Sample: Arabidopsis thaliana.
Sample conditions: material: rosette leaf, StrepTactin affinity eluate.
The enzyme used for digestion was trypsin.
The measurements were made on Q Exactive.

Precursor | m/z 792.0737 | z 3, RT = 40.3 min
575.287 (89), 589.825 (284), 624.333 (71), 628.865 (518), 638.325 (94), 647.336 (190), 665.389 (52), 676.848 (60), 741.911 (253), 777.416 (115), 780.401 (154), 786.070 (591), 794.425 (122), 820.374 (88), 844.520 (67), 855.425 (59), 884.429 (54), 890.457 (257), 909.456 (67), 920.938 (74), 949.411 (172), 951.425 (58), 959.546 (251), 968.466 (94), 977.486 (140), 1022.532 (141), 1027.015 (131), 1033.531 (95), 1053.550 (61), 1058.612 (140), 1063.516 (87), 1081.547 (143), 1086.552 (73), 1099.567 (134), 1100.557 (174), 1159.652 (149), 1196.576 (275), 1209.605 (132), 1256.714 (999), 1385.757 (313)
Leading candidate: QYFRPEFLN(deam)RLDEMIVFR (confidence 99%)
Elemental formula: C110H164N28O29S; Theoretical neutral mass: 2373.1940 Da; Intensity explained: 47%; Backbone bonds with an ion: 13 of 17; Order not fixed by the main ion series: Q1-R4, P5-E6
Ion assignments: 665.389 y5, 794.425 y6 +E, 909.456 y7 +D, 1022.532 y8 +L, 589.825 y9++ +R, 647.336 y10++ +N(deam), 777.416 y12++ +FL, 890.457 y14++ +PE, 968.466 b7, 1081.547 b8 +L, 1196.576 b9 +N(deam), 676.848 b10++ +R, 855.425 b13++ +LDE, 920.938 b14++ +M, 977.486 b15++ +I, 1027.015 b16++ +V, 1100.557 b17++ +F, 638.325 y10-H2O++, 1033.531 y16-NH3++, 951.425 b7-NH3, 1053.550 a8, 786.070 precursor-H2O+++